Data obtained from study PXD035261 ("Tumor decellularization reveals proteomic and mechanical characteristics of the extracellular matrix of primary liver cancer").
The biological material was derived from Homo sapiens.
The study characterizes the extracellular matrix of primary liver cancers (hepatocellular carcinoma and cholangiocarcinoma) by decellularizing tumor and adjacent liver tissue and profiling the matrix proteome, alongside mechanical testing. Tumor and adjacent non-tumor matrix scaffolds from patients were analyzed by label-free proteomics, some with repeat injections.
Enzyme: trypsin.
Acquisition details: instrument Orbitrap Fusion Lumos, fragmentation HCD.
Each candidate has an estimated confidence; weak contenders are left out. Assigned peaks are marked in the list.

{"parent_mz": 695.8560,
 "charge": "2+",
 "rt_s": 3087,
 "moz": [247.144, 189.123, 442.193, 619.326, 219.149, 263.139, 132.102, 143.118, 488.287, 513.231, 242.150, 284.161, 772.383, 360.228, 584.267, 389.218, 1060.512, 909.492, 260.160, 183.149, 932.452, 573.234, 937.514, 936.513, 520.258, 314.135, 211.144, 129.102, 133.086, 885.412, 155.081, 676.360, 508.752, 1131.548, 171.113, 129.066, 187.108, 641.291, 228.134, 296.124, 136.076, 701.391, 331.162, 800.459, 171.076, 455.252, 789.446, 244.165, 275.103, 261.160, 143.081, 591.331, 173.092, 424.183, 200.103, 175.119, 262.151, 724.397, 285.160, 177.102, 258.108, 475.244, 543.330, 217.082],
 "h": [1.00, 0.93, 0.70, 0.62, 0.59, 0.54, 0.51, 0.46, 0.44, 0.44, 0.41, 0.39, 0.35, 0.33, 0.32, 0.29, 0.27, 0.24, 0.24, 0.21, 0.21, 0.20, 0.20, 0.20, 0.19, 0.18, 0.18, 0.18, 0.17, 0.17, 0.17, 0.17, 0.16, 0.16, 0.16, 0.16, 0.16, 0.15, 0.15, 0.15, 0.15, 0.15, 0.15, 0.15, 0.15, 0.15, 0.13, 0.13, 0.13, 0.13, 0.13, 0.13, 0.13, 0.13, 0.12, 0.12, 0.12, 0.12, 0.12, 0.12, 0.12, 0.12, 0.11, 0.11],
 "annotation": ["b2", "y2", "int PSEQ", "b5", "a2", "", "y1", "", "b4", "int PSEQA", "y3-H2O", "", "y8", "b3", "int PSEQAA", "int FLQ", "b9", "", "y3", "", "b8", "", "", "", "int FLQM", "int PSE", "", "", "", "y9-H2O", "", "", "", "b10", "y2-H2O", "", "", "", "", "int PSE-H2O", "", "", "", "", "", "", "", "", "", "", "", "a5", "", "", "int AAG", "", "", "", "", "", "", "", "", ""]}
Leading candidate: VFLQMPSEQAAGL, very strong
Modified residues: none; Formula: C62H99N15O19S; Theoretical neutral mass: 1389.6962 Da; Mass error: +0.9 ppm; Share of listed intensity explained: 56%; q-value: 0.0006; Protein match: Collagen alpha-1(VIII) chain (COL8A1, P27658); Location: 714-726; Taxon: Homo sapiens; Observed mass: 1389.697 Da; Cleavage: one end was not made by the enzyme; Order taken from the database: V1-F2, P6-E8